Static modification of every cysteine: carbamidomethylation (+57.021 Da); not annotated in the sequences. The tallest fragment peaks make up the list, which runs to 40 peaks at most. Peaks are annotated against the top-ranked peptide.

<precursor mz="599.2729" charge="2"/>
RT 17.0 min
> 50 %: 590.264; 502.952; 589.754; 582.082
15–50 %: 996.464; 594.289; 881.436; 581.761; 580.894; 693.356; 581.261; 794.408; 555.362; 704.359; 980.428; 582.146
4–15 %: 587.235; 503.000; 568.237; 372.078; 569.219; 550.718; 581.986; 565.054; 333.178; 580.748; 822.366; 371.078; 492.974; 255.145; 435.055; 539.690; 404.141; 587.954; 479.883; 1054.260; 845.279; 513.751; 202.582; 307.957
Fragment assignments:
- 333.178: y3 +DAK
- 594.289: y5 +FN
- 693.356: y6 +V
- 794.408: y7 +T
- 881.436: y8 +S
- 996.464: y9 +D
- 404.141: b4
- 587.235: b6-NH3
- 590.264: parent-H2O++
Peptide: NSDSTVFNDAK [very high, 99%]
Molecular formula: C49H76N14O21
Calculated monoisotopic mass: 1196.5309 Da
Protein's organism: Staphylococcus aureus

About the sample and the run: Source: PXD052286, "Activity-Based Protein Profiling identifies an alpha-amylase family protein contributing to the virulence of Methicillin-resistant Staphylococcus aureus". The sample was obtained from Staphylococcus aureus. The enzyme used for digestion was trypsin. For these measurements the instrument was LTQ Orbitrap and fragmentation was done by CID.